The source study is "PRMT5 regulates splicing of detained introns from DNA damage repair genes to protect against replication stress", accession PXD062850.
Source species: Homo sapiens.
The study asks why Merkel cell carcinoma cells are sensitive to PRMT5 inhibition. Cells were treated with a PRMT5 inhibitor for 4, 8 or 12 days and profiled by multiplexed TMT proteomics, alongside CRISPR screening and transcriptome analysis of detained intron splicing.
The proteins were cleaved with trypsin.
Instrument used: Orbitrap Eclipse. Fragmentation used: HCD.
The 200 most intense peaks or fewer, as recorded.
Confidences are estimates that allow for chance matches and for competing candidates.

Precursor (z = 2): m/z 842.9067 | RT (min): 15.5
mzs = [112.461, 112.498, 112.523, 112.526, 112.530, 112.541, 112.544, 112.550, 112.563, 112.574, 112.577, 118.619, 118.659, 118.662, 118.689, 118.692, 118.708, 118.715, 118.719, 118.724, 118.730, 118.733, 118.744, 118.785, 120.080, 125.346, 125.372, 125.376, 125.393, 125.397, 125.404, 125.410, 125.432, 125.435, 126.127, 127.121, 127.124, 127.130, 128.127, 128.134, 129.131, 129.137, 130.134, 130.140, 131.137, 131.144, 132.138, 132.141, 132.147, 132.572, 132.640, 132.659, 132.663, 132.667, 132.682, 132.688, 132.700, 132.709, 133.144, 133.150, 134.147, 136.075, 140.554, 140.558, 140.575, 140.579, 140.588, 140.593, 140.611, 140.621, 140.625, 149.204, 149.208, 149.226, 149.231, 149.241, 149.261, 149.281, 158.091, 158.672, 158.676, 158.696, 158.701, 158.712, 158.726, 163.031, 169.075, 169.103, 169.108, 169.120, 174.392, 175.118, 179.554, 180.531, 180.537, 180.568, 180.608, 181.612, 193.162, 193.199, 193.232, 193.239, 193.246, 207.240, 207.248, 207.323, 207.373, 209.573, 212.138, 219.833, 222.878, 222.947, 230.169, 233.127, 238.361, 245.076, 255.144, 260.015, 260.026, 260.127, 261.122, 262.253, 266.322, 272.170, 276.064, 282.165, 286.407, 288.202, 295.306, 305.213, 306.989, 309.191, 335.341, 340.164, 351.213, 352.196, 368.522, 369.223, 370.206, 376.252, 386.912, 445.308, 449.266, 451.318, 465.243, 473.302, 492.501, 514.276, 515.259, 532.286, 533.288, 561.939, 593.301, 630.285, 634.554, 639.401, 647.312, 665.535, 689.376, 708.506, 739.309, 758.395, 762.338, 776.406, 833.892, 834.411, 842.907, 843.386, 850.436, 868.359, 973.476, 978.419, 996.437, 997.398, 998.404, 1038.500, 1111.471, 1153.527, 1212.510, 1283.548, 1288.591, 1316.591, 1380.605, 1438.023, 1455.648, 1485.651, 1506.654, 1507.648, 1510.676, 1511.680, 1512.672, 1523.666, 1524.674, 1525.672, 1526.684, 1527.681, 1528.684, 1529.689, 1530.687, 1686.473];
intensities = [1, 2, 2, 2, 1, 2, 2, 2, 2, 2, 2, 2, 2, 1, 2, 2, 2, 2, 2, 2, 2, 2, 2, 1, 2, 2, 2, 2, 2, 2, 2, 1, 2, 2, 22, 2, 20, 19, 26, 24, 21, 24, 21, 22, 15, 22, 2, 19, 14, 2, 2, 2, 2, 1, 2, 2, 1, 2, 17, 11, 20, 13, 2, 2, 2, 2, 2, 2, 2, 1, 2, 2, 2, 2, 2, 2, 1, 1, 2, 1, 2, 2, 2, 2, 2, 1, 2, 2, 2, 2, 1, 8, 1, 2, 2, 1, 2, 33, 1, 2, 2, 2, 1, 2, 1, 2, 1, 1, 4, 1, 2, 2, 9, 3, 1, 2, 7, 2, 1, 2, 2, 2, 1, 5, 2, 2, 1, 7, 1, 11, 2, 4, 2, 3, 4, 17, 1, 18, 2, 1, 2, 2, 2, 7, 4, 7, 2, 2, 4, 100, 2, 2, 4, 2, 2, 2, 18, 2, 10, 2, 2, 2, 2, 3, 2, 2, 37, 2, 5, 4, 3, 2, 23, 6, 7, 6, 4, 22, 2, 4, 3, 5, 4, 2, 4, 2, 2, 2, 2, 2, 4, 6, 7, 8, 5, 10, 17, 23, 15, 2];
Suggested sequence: [TMTpro]-PATDSFDDYPPR - secure
Share of listed intensity explained: 62%
Bonds covered: 11 of 11
Protein match: Eukaryotic translation initiation factor 4B (EIF4B, P23588)
Position in protein: 203-214
Organism: Homo sapiens
Order not fixed by the main ion series: none
Annotation:
ion	m/z
y1	175.118
y2	272.170
y3	369.223
y4	532.286
y5	647.312
y6	762.338
y8	996.437
y9	1111.471
y10	1212.510
y11	1283.548
b2	473.302
b4	689.376
b5	776.406
b7	1038.500
b8	1153.527
b9	1316.591
y1-NH3	158.091
y2-NH3	255.144
y3-H2O	351.213
y3-NH3	352.196
y4-H2O	514.276
y4-NH3	515.259
y5-NH3	630.285
y8-H2O	978.419
b5-H2O	758.395
a2	445.308
a9	1288.591
precursor++	842.907
internal-YP-CO	233.127
internal-YP	261.122
imm(F)	120.080
imm(Y)	136.075
tag ion	305.213
reporter ion	126.127
reporter ion	127.121
reporter ion	127.124
reporter ion	127.130
reporter ion	128.127
reporter ion	128.134
reporter ion	129.131
reporter ion	129.137
reporter ion	130.134
reporter ion	130.140
reporter ion	131.137
reporter ion	131.144
reporter ion	132.138
reporter ion	132.141
reporter ion	132.147
reporter ion	133.144
reporter ion	133.150
reporter ion	134.147
y4 isotope	533.288